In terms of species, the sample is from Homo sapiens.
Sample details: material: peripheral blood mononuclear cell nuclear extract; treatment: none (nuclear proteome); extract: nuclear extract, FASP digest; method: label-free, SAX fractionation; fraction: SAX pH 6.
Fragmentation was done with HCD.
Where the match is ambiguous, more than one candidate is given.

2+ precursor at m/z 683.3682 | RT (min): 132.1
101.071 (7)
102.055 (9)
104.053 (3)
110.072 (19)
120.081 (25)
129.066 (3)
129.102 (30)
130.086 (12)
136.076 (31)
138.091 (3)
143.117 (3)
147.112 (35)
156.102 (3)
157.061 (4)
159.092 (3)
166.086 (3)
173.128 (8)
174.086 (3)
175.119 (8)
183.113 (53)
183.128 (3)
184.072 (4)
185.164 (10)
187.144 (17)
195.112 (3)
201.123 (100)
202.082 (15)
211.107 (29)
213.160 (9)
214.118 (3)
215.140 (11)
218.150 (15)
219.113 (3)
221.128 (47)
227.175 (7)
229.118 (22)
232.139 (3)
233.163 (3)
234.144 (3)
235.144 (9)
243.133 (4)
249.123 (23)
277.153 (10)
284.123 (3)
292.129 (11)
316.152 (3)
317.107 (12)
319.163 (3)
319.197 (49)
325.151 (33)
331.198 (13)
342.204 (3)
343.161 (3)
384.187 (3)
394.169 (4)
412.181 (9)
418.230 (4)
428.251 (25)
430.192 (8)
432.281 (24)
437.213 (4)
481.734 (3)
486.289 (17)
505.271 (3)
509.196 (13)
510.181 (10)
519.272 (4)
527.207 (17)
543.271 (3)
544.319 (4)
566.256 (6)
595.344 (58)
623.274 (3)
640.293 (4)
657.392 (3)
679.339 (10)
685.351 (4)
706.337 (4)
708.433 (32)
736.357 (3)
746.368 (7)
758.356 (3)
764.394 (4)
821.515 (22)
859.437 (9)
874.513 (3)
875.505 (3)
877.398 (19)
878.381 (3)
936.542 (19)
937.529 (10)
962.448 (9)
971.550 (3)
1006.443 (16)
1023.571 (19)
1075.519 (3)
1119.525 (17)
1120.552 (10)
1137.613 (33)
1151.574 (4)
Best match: EVNSDLIYITAK (near certain)
Chemical formula: C61H100N14O21
Calculated monoisotopic mass: 1364.7187 Da
Precursor mass error: +2.3 ppm
Bonds covered: 10 of 11
Observed mass: 1364.722 Da
Order not shown by the fragments: E1-V2
Annotation: a2 201.123, y5 595.344, y3 319.197, y1 147.112, y10 1137.613, b3-H2O 325.151, y6 708.433, Imm-Y 136.076, y1-H2O 129.102, b2-H2O 211.107, y4 432.281, y7 821.515, b2 229.118, y9 1023.571, y8 936.542, IT-CO internal 187.144, b5-H2O 527.207, y2 218.150, NS internal 202.082, NSD internal 317.107, y1-NH3 130.086, IT internal 215.140, IY internal 277.153, a1 102.055, b4-H2O 412.181, b4 430.192, LI internal 227.175, b6-H2O 640.293, NS-H2O internal 184.072, b3 343.161, DLI internal 342.204, SDL internal 316.152, NS-CO internal 174.086, VN internal 214.118